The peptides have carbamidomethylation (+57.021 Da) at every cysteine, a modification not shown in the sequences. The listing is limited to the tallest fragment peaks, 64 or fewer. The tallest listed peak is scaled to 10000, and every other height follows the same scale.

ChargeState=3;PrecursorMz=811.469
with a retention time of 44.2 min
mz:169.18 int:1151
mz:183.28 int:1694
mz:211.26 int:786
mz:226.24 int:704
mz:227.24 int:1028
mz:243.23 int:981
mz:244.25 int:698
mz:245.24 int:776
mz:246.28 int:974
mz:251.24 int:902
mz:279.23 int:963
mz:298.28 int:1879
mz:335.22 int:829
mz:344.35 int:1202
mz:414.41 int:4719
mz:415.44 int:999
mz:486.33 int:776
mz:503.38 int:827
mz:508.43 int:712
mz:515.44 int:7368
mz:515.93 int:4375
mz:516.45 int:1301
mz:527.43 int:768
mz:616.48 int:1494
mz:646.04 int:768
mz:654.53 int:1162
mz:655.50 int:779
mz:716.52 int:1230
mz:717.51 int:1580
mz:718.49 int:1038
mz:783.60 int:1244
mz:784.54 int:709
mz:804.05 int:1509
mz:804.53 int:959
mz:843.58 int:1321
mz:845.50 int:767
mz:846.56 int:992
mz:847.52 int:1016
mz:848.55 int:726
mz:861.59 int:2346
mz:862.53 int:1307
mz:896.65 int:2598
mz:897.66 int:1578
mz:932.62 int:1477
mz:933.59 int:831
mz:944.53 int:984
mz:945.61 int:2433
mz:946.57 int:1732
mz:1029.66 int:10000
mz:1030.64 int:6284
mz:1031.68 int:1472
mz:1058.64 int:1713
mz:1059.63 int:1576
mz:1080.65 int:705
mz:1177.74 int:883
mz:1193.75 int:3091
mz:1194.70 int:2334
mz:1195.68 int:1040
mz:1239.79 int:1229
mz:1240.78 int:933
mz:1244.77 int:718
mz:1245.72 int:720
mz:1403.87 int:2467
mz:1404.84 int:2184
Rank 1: LKELGIELPEAPIPAGNYIPAVK (confidence 99%)
Modified residues: none
Theoretical neutral mass: 2431.3726 Da
Explained intensity: 58%
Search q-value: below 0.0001
Protein: Endoribonuclease L-PSP (Nmar_1092, A9A4L0)
Taxon: Nitrosopumilus maritimus
Precursor neutral mass: 2431.385 Da
Fragment ions: y2 at 246.28 | y4 at 414.41 | y4 isotope at 415.44 | y10++ at 515.44 | y5 at 527.43 | b12++ at 646.04 | b6 at 654.53 | b7 at 783.60 | b7 isotope at 784.54 | y7 at 804.53 | y8-H2O at 843.58 | y8 at 861.59 | y8 isotope at 862.53 | b8 at 896.65 | b8 isotope at 897.66 | y9 at 932.62 | y9 isotope at 933.59 | y10 at 1029.66 | y10 isotope at 1030.64 | b20++ at 1058.64 | b11 at 1193.75 | b11 isotope at 1194.70 | y12 at 1239.79 | y12 isotope at 1240.78 | b13 at 1403.87 | b13 isotope at 1404.84

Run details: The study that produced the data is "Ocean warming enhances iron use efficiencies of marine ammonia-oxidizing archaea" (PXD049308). The origin of the sample is Nitrosopumilus maritimus SCM1. The proteins had been digested by trypsin. MS instrument: Orbitrap Fusion. Fragment m/z values are accurate only to about 0.5.